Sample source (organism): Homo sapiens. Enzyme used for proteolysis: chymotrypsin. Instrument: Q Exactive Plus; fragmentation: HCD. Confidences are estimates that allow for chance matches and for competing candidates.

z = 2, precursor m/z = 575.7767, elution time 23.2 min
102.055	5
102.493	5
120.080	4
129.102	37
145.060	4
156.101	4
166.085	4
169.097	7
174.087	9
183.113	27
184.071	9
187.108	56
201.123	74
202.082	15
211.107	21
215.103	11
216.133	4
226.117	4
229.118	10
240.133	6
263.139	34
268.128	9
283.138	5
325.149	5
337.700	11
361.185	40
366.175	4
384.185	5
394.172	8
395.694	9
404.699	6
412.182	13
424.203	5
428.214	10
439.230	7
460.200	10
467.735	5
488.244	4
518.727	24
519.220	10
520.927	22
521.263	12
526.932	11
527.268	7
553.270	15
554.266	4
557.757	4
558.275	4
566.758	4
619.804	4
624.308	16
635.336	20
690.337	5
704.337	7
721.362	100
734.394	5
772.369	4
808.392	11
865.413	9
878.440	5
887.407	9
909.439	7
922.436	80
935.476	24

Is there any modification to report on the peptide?
The answer is no.

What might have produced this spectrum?
EVGGSPANTRY 99%

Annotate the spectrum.
721.362  y6
922.436  y9
201.123  a2
361.185  y6++
211.107  b2-H2O
624.308  y5
553.270  y4
202.082  GGS internal
412.182  b5-H2O
808.392  y7
229.118  b2
184.071  GGS-H2O internal
865.413  y8
268.128  b3-H2O
395.694  y7-H2O++
169.097  PA internal
439.230  y3
704.337  y6-NH3
404.699  y7++
102.055  a1
384.185  PANT internal
325.149  b4-H2O
424.203  y8-H2O++
283.138  PAN internal
145.060  GS internal

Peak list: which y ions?
y3, y4, y5, y6, y7, y8 and y9.

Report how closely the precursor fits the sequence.
The computed m/z is 575.7780; the error is therefore -2.3 ppm.

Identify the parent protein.
Protein phosphatase 3 catalytic subunit alpha (PPP3CA, Q08209), residues 103 to 113 (other genes whose proteins hold it: 1).

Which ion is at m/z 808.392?
m/z 808.392 represents y7, namely the last 7 residues (SPANTRY), charge 1+.